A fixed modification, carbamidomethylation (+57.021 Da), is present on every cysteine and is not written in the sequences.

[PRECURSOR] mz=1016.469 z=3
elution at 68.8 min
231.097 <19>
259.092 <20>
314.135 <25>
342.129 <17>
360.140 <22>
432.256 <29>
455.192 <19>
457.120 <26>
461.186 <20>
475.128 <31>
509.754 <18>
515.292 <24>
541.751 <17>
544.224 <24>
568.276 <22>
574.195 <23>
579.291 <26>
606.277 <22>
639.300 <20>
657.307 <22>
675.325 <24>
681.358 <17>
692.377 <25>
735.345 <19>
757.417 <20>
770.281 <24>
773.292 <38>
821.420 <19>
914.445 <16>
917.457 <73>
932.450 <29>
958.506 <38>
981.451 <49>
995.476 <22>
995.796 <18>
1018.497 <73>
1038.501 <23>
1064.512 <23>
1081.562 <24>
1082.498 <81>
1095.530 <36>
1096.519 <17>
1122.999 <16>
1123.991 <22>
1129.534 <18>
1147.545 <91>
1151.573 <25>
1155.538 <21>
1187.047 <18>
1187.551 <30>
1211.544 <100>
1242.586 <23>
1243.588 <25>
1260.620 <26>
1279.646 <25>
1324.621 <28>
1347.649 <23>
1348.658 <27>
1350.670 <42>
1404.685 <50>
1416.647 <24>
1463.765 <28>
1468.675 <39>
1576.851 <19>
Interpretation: TTEETLKEYFSSYGSIETCEIM[Oxidation]KER - confident, 99%
Modified residues: oxidation on M22
Theoretical neutral mass: 3046.3787 Da
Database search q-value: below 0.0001
Source protein: RRM domain-containing protein (DPMN_128758, A0A9D4H026)
Protein positions: 31-55
Precursor neutral mass: 3046.385 Da
Residues whose order the peaks leave open: T1-E4, G14-S15, K23-R25
Fragment annotation: 314.14 -> b3-H2O, 342.13 -> int(TEE-H2O), 360.14 -> int(TEE), 432.26 -> y3, 461.19 -> b4, 509.75 -> y8-CH4SO^2, 515.29 -> y4-CH4SO, 541.75 -> y8^2, 544.22 -> b5-H2O, 568.28 -> int(KEYF), 579.29 -> y4, 606.28 -> y9^2, 657.31 -> b6-H2O, 675.33 -> b6, 692.38 -> y5, 757.42 -> y6-CH4SO, 821.42 -> y6, 914.45 -> b8-H2O, 917.46 -> y7-CH4SO, 932.45 -> b8, 981.45 -> y7, 1018.50 -> y8-CH4SO, 1082.50 -> y8, 1095.53 -> b9, 1123.00 -> y18^2, 1147.55 -> y9-CH4SO, 1187.05 -> y19^2, 1187.55 -> y19^2 iso1, 1211.54 -> y9, 1242.59 -> b10, 1243.59 -> y20^2, 1260.62 -> y10-CH4SO, 1324.62 -> y10, 1404.69 -> y12-CH4SO, 1416.65 -> b12, 1468.68 -> y12

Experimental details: The sample was taken from Dreissena polymorpha. Proteins were cut into peptides with trypsin. The data come from Q Exactive.